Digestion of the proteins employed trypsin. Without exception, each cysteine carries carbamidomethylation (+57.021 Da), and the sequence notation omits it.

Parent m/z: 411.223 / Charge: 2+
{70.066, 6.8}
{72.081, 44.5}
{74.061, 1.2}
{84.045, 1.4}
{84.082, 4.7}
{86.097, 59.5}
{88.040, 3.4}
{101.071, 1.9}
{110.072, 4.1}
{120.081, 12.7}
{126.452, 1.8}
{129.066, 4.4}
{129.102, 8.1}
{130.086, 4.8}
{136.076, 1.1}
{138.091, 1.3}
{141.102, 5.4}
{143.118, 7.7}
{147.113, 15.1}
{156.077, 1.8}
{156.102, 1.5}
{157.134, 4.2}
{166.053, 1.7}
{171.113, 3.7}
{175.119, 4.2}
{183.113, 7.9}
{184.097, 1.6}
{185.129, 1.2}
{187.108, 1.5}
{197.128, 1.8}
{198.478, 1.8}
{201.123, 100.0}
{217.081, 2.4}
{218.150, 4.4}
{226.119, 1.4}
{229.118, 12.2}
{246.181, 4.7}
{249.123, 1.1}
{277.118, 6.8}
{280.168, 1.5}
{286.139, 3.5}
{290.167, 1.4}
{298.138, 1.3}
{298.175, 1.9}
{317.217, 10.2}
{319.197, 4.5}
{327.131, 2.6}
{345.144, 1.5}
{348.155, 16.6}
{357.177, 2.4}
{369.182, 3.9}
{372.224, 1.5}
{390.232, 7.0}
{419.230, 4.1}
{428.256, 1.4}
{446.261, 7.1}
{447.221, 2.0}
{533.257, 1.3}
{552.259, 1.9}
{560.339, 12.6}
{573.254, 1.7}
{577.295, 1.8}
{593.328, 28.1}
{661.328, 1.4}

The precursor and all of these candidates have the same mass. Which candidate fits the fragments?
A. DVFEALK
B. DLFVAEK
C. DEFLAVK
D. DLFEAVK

DLFEAVK (D). Matching the b and y ions to the spectrum gives 1 for A, 4 for B, 3 for C and 6 for D.

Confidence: high, 98%
Explained peaks:
Imm-V: 72.081
Imm-E-H2O: 84.045
Imm-K-NH3: 84.082
Imm-L/I: 86.097
a1+: 88.040
Imm-F: 120.081
y1-H2O+: 129.102
y1-NH3+: 130.086
internal-AV-CO: 143.118
y1+: 147.113
internal-AV: 171.113
a2+: 201.123
b2+: 229.118
y2+: 246.181
internal-FE-CO: 249.123
internal-FE: 277.118
y3+: 317.217
internal-FEA: 348.155
y4+: 446.261
internal-FEAV: 447.221
y5+: 593.328